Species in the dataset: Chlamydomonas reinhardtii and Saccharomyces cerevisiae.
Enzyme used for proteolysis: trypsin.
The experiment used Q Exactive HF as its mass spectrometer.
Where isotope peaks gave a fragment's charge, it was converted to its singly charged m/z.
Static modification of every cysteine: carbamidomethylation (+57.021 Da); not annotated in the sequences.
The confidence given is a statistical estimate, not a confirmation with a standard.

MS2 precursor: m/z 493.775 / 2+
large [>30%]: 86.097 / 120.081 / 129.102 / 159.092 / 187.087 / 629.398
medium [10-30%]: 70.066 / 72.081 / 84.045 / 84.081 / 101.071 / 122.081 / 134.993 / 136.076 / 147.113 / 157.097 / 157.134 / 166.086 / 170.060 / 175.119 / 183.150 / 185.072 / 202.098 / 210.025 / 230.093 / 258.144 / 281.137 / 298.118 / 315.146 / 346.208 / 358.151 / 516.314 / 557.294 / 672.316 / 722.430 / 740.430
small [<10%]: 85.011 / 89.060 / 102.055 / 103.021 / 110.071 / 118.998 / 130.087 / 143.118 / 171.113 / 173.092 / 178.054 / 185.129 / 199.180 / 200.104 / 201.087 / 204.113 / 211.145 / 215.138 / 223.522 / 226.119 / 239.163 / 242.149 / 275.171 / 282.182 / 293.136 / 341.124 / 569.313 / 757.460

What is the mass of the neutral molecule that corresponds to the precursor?
First m/z − 1.00728, then × 2: 985.535 Da.

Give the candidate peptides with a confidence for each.
  [Carbamyl]-WQLGIAQK - strong, 90%

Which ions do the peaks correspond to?
84.045: Q-NH3 immonium, 84.081: K-NH3 immonium, 86.097: L/I immonium, 101.071: Q immonium, 129.102: y1-H2O, 130.087: y1-NH3, 147.113: y1, 159.092: W immonium, 202.098: a1, 230.093: b1, 242.149: int GIA, 258.144: y2-NH3, 275.171: y2, 341.124: b2-NH3, 346.208: y3, 358.151: b2, 516.314: y5, 629.398: y6, 740.430: y7-NH3, 757.460: y7

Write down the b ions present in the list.
b1 and b2.

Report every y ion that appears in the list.
y1, y2, y3, y5, y6 and y7.